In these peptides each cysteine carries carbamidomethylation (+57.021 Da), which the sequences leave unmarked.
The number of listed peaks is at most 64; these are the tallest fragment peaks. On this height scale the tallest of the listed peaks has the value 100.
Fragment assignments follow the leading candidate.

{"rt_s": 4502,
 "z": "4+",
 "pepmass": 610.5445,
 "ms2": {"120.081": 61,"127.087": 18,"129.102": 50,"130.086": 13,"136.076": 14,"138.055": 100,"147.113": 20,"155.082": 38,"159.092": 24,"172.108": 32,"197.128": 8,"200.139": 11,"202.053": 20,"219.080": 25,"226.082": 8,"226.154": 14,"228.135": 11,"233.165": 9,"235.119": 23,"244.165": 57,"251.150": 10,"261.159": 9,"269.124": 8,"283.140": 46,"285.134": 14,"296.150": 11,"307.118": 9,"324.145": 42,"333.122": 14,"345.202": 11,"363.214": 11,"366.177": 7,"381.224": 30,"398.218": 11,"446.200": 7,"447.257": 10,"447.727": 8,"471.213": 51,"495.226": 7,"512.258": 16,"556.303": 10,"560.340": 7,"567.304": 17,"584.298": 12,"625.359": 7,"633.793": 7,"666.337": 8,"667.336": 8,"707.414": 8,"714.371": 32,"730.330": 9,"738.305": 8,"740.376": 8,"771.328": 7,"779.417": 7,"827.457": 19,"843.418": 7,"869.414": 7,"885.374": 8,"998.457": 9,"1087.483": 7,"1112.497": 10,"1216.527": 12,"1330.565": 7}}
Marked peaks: 120.081 -> immonium F, 129.102 -> y1-H2O, 130.086 -> y1-NH3, 147.113 -> y1, 155.082 -> b2-CH4SO, 159.092 -> immonium W, 219.080 -> b2, 226.154 -> y2-H2O, 244.165 -> y2, 269.124 -> b3-CH4SO, 283.140 -> internal-PGQ, 333.122 -> b3, 363.214 -> y3-H2O, 366.177 -> internal-HID, 381.224 -> y3, 398.218 -> internal-LFH, 471.213 -> b8-NH3++, 512.258 -> internal-NLFH, 567.304 -> y4, 584.298 -> internal-IFWH, 666.337 -> b6-CH4SO, 714.371 -> y5, 730.330 -> b6, 779.417 -> b7-CH4SO, 827.457 -> y6, 843.418 -> b7, 1087.483 -> b9, 1216.527 -> b10, 1330.565 -> b11
Peptide matches:
1) AM[Oxidation]NLFHIDEENPGQIFWHPK (99%)
Molecular formula: C112H159N29O31S
Error: +0.5 ppm
Matched intensity: 56%
Species: Treponema denticola
Measured neutral mass: 2438.149 Da

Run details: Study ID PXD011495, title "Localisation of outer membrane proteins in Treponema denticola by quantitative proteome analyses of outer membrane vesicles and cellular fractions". Source species: Treponema denticola ATCC 35405. Recorded for this sample: strain: ATCC 35405. Cleavage enzyme: trypsin. Data were collected on Q Exactive.